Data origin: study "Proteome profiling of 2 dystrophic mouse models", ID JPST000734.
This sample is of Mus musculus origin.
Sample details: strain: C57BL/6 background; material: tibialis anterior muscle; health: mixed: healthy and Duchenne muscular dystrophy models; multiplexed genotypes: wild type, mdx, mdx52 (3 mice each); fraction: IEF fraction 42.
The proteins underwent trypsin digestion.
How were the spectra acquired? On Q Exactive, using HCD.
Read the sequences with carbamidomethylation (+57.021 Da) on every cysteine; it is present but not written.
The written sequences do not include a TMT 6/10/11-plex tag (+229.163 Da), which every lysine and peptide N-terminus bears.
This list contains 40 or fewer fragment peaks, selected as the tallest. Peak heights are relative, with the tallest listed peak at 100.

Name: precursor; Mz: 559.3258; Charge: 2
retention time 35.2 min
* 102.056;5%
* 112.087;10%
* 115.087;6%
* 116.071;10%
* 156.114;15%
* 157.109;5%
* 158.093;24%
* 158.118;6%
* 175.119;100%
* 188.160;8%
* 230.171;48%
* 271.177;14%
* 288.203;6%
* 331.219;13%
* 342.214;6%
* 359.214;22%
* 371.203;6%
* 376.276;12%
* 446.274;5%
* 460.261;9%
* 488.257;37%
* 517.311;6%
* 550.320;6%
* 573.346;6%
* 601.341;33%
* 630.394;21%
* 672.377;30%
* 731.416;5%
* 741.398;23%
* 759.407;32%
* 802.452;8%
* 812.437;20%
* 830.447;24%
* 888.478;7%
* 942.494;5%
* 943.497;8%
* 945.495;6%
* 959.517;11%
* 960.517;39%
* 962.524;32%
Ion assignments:
m/z 102.056: imm E
m/z 112.087: imm R-NH3
m/z 157.109: y1-H2O+
m/z 158.093: y1-NH3+
m/z 175.119: y1+
m/z 230.171: intact tag
m/z 271.177: y2-NH3+
m/z 288.203: y2+
m/z 331.219: a1+
m/z 342.214: y3-NH3+
m/z 359.214: b1+
m/z 446.274: y4+
m/z 460.261: a2+
m/z 488.257: b2+
m/z 517.311: y5+
m/z 550.320: p-H2O++
m/z 573.346: a3+
m/z 601.341: b3+
m/z 630.394: y6+
m/z 672.377: b4+
m/z 731.416: a5+
m/z 741.398: b5-H2O+
m/z 759.407: b5+
m/z 802.452: a6+
m/z 812.437: b6-H2O+
m/z 830.447: b6+
Candidate: EELASALR
Posterior probability: 0.99
Competing matches: n/a
Modified residues: only the fixed ones | Molecular formula: C45[13C]4H85N12[15N]O16 | Theoretical neutral mass: 1116.6342 Da | Error: +2.6 ppm | Explained intensity: 75% | Cleavages seen: 7 of 7 | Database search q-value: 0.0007 | Protein match: E3 ubiquitin-protein ligase RNF31 (Rnf31, Q924T7) | Species: Mus musculus | Residues whose order the peaks leave open: none